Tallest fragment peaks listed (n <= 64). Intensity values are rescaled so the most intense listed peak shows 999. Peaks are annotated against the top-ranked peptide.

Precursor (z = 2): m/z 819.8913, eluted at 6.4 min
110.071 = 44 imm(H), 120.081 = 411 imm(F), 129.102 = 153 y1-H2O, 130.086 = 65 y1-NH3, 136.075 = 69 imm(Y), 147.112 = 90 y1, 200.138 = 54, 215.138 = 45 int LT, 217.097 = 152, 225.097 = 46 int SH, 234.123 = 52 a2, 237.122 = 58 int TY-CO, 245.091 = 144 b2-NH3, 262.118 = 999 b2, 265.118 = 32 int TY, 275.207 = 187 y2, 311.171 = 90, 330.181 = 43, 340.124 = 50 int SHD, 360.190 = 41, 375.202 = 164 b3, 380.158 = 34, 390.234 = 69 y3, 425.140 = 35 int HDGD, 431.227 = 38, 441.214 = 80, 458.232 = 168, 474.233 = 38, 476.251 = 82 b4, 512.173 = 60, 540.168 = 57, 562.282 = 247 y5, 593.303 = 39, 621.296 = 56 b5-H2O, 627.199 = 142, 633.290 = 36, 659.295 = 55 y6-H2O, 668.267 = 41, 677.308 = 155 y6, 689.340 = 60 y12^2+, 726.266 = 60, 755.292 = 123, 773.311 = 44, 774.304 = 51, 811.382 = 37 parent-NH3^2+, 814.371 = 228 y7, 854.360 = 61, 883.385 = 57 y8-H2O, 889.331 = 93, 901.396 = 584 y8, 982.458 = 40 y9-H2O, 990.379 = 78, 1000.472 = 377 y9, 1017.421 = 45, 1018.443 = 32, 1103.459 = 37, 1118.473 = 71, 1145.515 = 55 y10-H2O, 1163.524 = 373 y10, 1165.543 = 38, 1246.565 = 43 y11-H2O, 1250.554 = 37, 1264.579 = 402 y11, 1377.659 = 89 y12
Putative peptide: FNLTYVSHDGDDKK (prob. 99%)
PTMs: none
Calculated monoisotopic mass: 1637.7686 Da
Precursor error: -0.3 ppm
Intensity explained: 75%
Cleavages seen: 11 of 13
Stretches of unproven order: F1-N2, G10-D11

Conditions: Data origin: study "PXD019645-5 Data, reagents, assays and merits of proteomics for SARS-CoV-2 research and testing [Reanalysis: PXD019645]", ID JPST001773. The peptides result from digestion with trypsin. MS used: Orbitrap Fusion Lumos.